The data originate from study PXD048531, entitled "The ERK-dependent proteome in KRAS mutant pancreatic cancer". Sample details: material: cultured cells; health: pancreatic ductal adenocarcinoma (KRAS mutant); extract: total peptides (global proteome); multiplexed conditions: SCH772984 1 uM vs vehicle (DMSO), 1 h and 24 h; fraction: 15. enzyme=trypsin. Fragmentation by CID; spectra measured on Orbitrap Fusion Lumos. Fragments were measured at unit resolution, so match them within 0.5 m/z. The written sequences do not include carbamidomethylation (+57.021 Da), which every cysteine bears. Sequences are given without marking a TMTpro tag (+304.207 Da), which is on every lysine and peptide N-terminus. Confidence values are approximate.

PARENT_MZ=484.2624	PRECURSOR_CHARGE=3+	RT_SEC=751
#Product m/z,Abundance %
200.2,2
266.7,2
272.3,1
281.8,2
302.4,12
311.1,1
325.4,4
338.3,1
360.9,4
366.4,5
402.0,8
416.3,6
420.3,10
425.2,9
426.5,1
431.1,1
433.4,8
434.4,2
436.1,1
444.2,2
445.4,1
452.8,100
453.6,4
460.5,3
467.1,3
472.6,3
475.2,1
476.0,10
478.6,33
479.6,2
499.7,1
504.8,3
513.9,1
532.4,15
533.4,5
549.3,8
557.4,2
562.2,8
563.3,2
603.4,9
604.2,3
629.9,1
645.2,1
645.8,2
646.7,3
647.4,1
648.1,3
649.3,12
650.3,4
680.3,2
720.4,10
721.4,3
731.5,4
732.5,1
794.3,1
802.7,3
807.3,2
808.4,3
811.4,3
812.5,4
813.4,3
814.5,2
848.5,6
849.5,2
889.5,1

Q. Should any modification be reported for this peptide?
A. Modifications to report: none.

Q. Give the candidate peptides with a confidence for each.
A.
- QVAQASHSYR (99%)

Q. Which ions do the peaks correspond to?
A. b3++ 302.4, y5++ 325.4, y6++ 360.9, b5++ 402.0, y3 425.2, b1 433.4, b1 isotope 434.4, y8++ 460.5, parent-H2O+++ 478.6, b2 532.4, b2 isotope 533.4, b8++ 557.4, y4 562.2, y4 isotope 563.3, b3 603.4, b3 isotope 604.2, y5 649.3, y5 isotope 650.3, y6 720.4, y6 isotope 721.4, b4 731.5, b4 isotope 732.5, y7 848.5, y7 isotope 849.5, b6 889.5

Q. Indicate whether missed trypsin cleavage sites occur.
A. The peptide contains none.

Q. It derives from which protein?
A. Protein SCO2 homolog, mitochondrial (SCO2, O43819), residues 197 to 206.